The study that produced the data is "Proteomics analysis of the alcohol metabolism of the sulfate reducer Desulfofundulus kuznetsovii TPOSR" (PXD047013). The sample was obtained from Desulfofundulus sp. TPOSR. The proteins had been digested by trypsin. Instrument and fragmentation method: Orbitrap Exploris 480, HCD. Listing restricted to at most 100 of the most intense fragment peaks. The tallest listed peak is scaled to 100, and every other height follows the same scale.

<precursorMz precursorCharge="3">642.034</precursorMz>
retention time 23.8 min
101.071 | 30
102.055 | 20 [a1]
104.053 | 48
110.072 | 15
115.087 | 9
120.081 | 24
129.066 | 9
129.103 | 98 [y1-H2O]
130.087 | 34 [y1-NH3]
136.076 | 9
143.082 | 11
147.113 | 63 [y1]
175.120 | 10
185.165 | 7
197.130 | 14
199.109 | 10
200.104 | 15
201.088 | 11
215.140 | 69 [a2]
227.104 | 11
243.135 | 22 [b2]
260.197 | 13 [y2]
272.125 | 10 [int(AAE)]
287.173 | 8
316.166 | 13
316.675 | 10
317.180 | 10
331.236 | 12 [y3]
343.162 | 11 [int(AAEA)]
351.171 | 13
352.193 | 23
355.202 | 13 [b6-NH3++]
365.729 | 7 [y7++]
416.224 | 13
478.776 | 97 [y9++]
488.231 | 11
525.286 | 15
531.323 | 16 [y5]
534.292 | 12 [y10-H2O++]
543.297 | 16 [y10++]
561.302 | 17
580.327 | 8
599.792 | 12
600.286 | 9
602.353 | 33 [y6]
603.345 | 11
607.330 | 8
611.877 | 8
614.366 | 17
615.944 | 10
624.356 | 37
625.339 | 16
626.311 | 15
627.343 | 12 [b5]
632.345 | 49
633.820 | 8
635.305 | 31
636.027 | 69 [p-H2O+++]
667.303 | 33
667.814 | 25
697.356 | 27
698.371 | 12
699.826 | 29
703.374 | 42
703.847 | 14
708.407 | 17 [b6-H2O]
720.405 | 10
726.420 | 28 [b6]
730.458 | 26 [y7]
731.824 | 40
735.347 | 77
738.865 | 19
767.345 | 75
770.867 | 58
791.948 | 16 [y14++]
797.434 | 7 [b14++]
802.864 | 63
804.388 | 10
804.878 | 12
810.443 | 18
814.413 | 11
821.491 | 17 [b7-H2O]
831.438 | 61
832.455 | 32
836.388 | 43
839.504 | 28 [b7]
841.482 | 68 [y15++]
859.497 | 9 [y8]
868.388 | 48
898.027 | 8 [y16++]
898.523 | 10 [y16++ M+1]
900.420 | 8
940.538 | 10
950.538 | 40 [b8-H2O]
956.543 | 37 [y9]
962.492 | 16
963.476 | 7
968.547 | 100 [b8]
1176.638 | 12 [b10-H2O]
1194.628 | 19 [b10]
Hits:
1. EIVERVLEPEKAAEAIK | high
Modifications: none; Share of listed intensity explained: 43%; Protein match: sulfate adenylyltransferase (SAMN02745219_03055, A0A1M6L4S9); Protein positions: 10-26; Observed mass: 1923.080 Da; Order not fixed by the main ion series: E4-R5, A13-E14